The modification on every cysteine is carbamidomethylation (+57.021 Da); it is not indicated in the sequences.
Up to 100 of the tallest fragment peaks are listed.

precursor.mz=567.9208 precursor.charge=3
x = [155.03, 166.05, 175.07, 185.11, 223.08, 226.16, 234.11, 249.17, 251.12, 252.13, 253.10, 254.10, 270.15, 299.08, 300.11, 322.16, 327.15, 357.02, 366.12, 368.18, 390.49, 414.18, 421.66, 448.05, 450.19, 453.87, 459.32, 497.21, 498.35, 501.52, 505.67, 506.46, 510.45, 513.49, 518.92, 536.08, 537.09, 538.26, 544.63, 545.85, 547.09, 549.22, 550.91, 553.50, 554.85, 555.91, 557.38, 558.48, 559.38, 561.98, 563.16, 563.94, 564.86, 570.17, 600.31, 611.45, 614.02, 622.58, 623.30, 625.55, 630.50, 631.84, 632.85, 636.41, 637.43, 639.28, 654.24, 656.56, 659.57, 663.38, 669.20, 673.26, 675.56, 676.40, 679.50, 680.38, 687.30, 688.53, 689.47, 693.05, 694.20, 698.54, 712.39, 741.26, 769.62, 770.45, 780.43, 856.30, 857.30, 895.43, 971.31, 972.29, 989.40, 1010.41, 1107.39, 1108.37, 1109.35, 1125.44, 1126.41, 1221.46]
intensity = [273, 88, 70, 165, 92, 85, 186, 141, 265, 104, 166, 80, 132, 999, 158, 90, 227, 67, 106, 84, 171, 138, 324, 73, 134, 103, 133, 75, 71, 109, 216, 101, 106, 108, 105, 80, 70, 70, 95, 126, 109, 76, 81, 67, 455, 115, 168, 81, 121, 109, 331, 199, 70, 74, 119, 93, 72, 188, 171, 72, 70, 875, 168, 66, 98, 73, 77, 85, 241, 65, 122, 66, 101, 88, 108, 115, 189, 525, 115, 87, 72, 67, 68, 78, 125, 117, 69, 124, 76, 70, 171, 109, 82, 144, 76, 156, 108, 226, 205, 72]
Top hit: YYLHDDR(+10)EGEGSDK(+8)
Match confidence: 99%
Modifications: a heavy SILAC label on R7 and a heavy SILAC label on K14 | Calculated monoisotopic mass: 1700.7397 Da | Mass error: +0.5 ppm | Bonds covered: 10 of 13 | Protein's organism: Homo sapiens | Observed mass: 1700.741 Da
Fragment matches: 299.08 -> a2 | 631.84 -> y11^2+ | 688.53 -> y12^2+ | 563.16 -> y10^2+ | 421.66 -> y11^3+ | 155.03 -> y1 | 327.15 -> b2 | 1125.44 -> y10 | 505.67 -> y9^2+ | 253.10 -> y2-17 | 1010.41 -> y9 | 414.18 -> y4 | 270.15 -> y2 | 600.31 -> y6 | 561.98 -> precursor-18^3+ | 1107.39 -> y10-18 | 549.22 -> a4 | 448.05 -> y8^2+ | 895.43 -> y8 | 357.02 -> y3 | 673.26 -> b11^2+

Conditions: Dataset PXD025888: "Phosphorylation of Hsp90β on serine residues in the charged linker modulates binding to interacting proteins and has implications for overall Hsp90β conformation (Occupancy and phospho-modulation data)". The sample comes from Homo sapiens. The mass spectrometer used for acquisition was Orbitrap Fusion. Fragments were measured at unit resolution, so match them within 0.5 m/z.